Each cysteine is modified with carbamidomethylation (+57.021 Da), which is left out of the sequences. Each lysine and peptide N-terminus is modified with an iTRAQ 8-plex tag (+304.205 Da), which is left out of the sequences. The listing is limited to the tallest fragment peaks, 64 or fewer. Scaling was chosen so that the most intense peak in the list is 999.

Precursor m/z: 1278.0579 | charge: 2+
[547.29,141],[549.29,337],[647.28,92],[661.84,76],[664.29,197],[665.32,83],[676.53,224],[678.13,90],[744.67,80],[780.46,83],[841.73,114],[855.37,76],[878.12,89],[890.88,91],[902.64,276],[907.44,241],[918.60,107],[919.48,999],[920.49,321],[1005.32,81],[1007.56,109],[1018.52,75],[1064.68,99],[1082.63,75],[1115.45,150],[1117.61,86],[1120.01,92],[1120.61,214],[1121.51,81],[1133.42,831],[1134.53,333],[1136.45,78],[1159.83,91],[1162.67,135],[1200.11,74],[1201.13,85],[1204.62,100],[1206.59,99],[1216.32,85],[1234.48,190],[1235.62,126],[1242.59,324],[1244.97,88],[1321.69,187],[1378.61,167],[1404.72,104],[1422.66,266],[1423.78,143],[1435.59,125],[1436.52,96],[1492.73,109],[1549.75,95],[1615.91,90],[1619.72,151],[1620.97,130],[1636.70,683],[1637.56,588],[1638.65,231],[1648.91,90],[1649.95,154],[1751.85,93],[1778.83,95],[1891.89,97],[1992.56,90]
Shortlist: {"LEEQDSGGSNTPEQDDTSEGR": "90%"}
Modified residues: only the fixed ones | Calculated monoisotopic mass: 2554.1210 Da | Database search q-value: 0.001 | Observed mass: 2554.101 Da | Stretches of unproven order: L1-E2, S9-N10, P12-E13, Q14-D15, T17-R21
Peaks accounted for: 919.48 [b5], 1133.42 [y10], 1636.70 [y16], 1637.56 [y16 13C], 549.29 [y5], 1134.53 [y10 13C], 920.49 [b5 13C], 1422.66 [b11], 907.44 [y8], 676.53 [b3], 1120.61 [b8], 664.29 [y6], 1234.48 [y11], 1321.69 [b10], 1619.72 [y16-NH3], 1115.45 [y10-H2O], 1423.78 [b11 13C], 547.29 [b2], 1235.62 [y11 13C], 1435.59 [y13], 1492.73 [y14], 1404.72 [b11-H2O], 1891.89 [b15], 1436.52 [y13 13C], 1549.75 [y15], 1751.85 [y17], 647.28 [y6-NH3], 1648.91 [b13], 665.32 [y6 13C], 1121.51 [b8 13C], 1018.52 [y9-H2O]

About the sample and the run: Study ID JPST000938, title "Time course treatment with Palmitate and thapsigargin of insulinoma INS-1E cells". Sample: Rattus rattus. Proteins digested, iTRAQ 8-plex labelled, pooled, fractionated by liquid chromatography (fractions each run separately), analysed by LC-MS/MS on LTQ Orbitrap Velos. Experimental condition: material: INS-1E insulinoma cells; strain: INS-1E. The proteins were cleaved with trypsin. Instrument = LTQ Orbitrap Velos; fragmentation = CID. Fragment m/z values are accurate only to about 0.5.